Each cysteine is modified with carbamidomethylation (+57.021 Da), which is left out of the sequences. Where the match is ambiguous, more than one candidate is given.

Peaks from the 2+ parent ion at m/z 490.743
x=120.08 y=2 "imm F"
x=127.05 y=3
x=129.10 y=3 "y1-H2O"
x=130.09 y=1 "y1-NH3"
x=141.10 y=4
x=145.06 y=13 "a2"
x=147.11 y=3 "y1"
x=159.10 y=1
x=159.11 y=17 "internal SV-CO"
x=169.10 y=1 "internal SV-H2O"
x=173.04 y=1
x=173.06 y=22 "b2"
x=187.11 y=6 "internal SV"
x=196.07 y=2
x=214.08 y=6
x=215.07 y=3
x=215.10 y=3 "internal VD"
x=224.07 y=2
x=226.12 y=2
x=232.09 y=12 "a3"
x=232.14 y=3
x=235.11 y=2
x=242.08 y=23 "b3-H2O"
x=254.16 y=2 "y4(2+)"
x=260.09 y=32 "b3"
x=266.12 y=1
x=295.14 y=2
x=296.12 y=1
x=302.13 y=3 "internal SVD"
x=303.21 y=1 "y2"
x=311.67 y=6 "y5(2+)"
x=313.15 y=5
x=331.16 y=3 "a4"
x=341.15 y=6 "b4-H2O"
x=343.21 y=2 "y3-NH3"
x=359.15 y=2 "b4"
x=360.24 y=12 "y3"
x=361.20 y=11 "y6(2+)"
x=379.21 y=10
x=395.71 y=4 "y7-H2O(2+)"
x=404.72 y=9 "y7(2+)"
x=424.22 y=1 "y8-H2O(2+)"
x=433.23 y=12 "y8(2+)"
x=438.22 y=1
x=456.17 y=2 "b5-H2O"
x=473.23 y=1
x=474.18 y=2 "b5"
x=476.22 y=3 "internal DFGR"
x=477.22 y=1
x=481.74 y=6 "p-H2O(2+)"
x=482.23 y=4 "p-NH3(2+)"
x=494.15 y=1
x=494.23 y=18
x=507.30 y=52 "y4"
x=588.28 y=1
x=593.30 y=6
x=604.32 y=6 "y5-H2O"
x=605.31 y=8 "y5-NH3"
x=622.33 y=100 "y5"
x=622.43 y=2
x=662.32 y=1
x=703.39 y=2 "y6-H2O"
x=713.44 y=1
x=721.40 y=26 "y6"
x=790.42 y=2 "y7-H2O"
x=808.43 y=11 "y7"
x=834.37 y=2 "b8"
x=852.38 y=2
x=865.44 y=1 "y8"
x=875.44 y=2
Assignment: DGSVDFGRK
Reliability: almost certain
Not ruled out: -
Share of listed intensity explained: 83% | Backbone bonds with an ion: 8 of 8 | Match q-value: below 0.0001 | From protein: Fibrinogen beta chain (FGB, P02675) | Protein positions: 287-295 | Peptide ends: one end was not made by the enzyme

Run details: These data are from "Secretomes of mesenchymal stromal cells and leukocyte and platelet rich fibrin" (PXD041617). In terms of species, the sample is from Homo sapiens. Sample details: material: L-PRF conditioned medium; extract: conditioned medium, 3 kDa ultrafiltration. Proteins were digested with trypsin. Instrument used: LTQ Orbitrap Elite. Fragmentation used: HCD.